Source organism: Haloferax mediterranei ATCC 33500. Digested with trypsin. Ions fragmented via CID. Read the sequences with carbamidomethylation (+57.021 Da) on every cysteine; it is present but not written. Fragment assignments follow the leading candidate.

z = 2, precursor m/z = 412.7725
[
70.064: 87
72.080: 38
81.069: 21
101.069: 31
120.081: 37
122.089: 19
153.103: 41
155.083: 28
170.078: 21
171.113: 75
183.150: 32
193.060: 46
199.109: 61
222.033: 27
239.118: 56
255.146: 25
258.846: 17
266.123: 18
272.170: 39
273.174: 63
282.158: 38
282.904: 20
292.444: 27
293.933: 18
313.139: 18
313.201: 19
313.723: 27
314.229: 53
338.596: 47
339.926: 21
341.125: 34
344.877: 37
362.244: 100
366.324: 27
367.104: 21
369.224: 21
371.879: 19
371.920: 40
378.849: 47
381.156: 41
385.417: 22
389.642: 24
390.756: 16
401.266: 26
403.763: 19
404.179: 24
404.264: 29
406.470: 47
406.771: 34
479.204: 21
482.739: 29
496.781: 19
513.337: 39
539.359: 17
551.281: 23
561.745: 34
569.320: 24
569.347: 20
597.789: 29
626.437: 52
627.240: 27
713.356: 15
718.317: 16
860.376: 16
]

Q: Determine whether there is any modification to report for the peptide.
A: Negative.

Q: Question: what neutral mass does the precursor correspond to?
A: The neutral mass is 823.530 Da, from (m/z − 1.00728) × 2.

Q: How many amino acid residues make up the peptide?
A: 7 amino acid residues.

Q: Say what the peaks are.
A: 70.06 -> immonium P | 171.11 -> a2 | 199.11 -> b2 | 255.15 -> y2-NH3 | 272.17 -> y2 | 313.72 -> y5²⁺ | 362.24 -> y6²⁺ | 403.76 -> prec-H2O²⁺ | 404.26 -> prec-NH3²⁺ | 626.44 -> y5

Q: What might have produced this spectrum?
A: TPLLKPR, 0.85

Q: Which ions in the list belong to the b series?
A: b2.